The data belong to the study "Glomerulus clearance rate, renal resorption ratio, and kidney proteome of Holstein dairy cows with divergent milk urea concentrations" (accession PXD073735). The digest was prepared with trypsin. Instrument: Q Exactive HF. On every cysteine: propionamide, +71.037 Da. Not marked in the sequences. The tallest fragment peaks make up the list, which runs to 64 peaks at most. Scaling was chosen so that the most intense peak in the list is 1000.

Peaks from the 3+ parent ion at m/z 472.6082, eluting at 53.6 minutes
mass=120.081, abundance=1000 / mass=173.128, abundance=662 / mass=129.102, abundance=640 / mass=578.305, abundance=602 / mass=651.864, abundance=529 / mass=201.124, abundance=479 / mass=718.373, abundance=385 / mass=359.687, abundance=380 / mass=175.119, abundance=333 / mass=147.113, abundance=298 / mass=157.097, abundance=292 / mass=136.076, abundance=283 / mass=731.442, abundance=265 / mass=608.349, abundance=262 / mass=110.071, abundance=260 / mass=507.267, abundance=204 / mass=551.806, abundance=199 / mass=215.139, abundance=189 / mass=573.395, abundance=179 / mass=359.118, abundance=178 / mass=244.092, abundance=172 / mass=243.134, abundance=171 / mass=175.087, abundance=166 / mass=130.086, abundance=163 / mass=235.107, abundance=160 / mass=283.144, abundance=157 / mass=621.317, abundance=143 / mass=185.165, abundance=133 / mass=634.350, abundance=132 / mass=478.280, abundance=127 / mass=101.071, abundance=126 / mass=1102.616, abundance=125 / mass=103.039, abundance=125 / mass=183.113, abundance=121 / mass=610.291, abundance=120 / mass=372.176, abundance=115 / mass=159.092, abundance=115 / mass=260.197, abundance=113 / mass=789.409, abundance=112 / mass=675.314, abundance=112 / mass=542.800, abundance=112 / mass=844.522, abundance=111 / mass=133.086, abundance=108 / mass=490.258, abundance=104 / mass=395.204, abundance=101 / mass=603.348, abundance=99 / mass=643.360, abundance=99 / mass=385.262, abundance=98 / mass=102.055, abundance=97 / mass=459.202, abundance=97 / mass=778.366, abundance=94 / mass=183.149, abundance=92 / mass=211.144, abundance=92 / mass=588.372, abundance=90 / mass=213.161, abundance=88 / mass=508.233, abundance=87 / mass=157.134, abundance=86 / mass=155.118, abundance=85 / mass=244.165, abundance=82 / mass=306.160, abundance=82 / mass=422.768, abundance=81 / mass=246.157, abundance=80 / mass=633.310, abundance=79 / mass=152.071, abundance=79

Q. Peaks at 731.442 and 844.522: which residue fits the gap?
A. The gap amounts to 113.080; the matching residue is leucine or isoleucine (L/I) at residue mass 113.084.

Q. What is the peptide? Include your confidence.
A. LSLEEIKLNTQK
Chance of being right: 0.99

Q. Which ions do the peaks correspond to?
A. [(173.128, "a2"), (129.102, "y1-H2O"), (651.864, "y11^2"), (201.124, "b2"), (147.113, "y1"), (731.442, "y6"), (608.349, "y10^2"), (551.806, "y9^2"), (130.086, "y1-NH3"), (478.280, "y8-H2O^2"), (101.071, "imm(Q)"), (1102.616, "y9"), (183.113, "b2-H2O"), (372.176, "int LEE"), (542.800, "y9-H2O^2"), (844.522, "y7"), (490.258, "y4"), (603.348, "y5"), (643.360, "y11-NH3^2"), (102.055, "imm(E)"), (422.768, "y7^2")]